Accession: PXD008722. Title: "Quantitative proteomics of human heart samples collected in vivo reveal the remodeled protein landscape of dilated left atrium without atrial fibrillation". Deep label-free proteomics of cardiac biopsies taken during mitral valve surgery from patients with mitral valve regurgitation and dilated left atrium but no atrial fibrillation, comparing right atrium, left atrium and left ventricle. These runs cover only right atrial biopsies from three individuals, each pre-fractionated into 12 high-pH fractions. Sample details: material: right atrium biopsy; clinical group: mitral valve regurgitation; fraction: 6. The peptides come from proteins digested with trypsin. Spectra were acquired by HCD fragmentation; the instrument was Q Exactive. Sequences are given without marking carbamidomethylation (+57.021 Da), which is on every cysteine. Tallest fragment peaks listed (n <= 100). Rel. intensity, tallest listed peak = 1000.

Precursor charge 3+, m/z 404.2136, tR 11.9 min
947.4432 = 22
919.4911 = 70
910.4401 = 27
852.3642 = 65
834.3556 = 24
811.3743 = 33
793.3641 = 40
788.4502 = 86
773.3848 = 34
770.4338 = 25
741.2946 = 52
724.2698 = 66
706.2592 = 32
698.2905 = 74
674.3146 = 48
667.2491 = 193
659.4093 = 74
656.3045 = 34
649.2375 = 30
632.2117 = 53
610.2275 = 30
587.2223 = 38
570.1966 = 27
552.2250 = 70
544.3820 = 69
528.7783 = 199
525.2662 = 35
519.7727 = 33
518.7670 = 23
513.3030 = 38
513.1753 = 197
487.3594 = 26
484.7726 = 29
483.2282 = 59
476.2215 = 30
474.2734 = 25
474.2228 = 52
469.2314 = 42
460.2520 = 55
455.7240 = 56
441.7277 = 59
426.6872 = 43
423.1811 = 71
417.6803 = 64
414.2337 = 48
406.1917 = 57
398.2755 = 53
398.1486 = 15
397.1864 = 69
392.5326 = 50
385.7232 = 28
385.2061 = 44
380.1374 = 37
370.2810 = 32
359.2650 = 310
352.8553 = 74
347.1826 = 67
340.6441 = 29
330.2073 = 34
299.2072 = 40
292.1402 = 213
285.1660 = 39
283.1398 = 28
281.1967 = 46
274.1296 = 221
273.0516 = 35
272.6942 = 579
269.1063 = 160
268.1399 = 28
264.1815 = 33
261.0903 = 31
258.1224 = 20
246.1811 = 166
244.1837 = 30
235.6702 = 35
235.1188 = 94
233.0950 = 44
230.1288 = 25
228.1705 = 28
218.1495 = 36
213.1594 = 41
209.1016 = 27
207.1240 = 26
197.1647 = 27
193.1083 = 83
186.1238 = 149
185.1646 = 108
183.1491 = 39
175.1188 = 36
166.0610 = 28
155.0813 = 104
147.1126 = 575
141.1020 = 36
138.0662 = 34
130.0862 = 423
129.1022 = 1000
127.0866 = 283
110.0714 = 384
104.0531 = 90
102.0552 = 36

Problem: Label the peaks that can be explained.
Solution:
- 147.1126: y1+
- 246.1811: y2+
- 359.2650: y3+
- 487.3594: y4+
- 244.1837: y4++
- 544.3820: y5+
- 272.6942: y5++
- 659.4093: y6+
- 330.2073: y6++
- 788.4502: y7+
- 919.4911: y8+
- 460.2520: y8++
- 528.7783: y9++
- 352.8553: y9+++
- 385.2061: y10+++
- 155.0813: b2+
- 292.1402: b3+
- 423.1811: b4+
- 552.2250: b5+
- 667.2491: b6+
- 724.2698: b7+
- 852.3642: b8+
- 426.6872: b8++
- 483.2282: b9++
- 129.1022: y1-H2O+
- 130.0862: y1-NH3+
- 228.1705: y2-H2O+
- 235.6702: y4-NH3++
- 264.1815: y5-NH3++
- 770.4338: y7-H2O+
- 385.7232: y7-H2O++
- 519.7727: y9-H2O++
- 274.1296: b3-H2O+
- 649.2375: b6-H2O+
- 706.2592: b7-H2O+
- 834.3556: b8-H2O+
- 417.6803: b8-H2O++
- 947.4432: b9-H2O+
- 474.2228: b9-H2O++
- 127.0866: a2+
- 185.1646: internal LV-CO
- 186.1238: internal GK
- 207.1240: internal PH-CO
- 213.1594: internal LV
- 233.0950: internal ME-CO
- 235.1188: internal PH
- 261.0903: internal ME
- 269.1063: internal HM
- 299.2072: internal GKL
- 380.1374: internal HME-H2O
- 398.1486: internal HME
- 398.2755: internal GKLV
- 414.2337: internal DGKL
- 513.1753: internal HMED
- 610.2275: internal PHMED
- 102.0552: imm. E
- 104.0531: imm. M
- 110.0714: imm. H

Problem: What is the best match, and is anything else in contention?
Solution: GPHMEDGKLVK
Est. probability: 0.99